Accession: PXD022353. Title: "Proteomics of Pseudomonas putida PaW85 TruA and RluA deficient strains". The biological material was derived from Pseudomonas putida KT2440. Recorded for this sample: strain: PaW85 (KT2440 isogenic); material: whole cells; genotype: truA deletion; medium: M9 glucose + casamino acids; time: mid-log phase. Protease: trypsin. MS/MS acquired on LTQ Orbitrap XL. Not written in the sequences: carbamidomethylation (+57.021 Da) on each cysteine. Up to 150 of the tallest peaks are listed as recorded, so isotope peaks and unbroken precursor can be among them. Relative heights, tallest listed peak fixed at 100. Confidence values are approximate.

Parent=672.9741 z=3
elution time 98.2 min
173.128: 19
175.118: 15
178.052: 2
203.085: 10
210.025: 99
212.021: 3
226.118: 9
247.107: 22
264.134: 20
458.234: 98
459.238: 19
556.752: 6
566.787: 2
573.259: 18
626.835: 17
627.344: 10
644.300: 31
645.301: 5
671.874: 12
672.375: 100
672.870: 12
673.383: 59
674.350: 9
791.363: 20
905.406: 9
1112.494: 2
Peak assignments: 173.128 -> a2, 175.118 -> y1, 458.234 -> y4, 459.238 -> y4 M+1, 556.752 -> b10^2, 573.259 -> y5, 644.300 -> y6, 645.301 -> y6 M+1, 791.363 -> y7, 905.406 -> y8, 1112.494 -> b10
Putative IDs:
1. TVDHMKEEAANFADPADR 90%
Modified residues: none | Theoretical neutral mass: 2015.9007 Da | Precursor mass error: -0.1 ppm | From protein: RNA polymerase-binding transcription factor DksA (dksA, Q88DX5) | Position in protein: 54-71